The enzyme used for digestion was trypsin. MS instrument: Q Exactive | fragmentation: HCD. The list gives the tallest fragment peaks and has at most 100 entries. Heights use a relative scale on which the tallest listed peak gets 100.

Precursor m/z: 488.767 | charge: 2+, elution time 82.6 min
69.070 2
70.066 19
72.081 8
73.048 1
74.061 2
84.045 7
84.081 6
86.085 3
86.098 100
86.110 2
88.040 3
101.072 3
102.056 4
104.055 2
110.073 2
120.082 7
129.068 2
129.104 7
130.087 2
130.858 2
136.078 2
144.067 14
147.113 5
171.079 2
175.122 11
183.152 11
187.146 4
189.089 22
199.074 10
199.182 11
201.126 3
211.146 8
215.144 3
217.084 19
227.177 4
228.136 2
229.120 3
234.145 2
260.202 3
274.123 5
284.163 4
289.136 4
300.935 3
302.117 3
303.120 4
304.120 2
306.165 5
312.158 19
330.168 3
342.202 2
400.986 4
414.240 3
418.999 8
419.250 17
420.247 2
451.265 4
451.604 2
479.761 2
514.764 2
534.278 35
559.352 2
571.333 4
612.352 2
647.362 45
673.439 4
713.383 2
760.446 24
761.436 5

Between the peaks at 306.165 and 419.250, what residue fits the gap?
Between the peaks lies a gap of 113.085, matching leucine or isoleucine (L/I), for which the residue mass is 113.084.

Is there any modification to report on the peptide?
No.

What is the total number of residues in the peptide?
A total of 8 residues.

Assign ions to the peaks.
y1 = 175.12, y2 = 306.17, y3 = 419.25, y4 = 534.28, y5 = 647.36, y6 = 760.45, b2 = 217.08, b3 = 330.17, y2-NH3 = 289.14, b2-H2O = 199.07, b3-H2O = 312.16, a1 = 88.04, a2 = 189.09, precursor-H2O 2+ = 479.76, int. LL-CO = 199.18, int. LD-CO = 201.13, int. LL = 227.18, int. LD = 229.12, Imm-T = 74.06, Imm-L/I = 86.10, Imm-M = 104.06

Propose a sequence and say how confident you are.
  DTLLDIMR | 0.99